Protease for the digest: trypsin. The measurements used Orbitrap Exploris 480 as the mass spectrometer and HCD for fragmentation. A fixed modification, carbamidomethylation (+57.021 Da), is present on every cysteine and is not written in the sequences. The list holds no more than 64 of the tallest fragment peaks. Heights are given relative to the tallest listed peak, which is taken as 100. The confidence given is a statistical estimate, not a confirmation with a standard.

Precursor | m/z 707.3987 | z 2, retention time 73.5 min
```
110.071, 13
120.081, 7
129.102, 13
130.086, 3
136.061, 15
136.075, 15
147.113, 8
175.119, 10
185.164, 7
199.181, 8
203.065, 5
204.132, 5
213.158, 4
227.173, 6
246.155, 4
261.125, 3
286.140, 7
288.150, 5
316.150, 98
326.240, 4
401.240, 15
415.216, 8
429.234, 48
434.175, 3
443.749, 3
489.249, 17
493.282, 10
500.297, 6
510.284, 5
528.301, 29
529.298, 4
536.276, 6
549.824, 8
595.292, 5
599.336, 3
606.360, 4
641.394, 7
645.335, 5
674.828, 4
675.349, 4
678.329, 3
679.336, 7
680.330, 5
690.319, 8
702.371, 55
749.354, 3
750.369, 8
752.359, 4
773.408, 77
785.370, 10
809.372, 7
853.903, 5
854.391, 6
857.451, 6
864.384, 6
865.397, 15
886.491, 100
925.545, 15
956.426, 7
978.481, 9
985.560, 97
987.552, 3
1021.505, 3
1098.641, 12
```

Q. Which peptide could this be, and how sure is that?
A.
- SDLIVLAGRPGMGK, 0.99

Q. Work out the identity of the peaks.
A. 147.113 y1; 204.132 y2; 489.249 y5; 702.371 y7; 773.408 y8; 886.491 y9; 443.749 y9++; 985.560 y10; 493.282 y10++; 1098.641 y11; 549.824 y11++; 203.065 b2; 316.150 b3; 429.234 b4; 528.301 b5; 925.545 b9; 129.102 y1-H2O; 130.086 y1-NH3; 401.240 a4; 185.164 internal-IV-CO; 199.181 internal-LI-CO; 213.158 internal-IV; 227.173 internal-LI; 326.240 internal-LIV

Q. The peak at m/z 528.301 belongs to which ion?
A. mz=528.301; ion=b5; description=the first 5 residues (SDLIV), charge 1+

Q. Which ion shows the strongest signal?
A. Assignment for m/z 886.491: y9, i.e. the last 9 residues (LAGRPGMGK), charge 1+.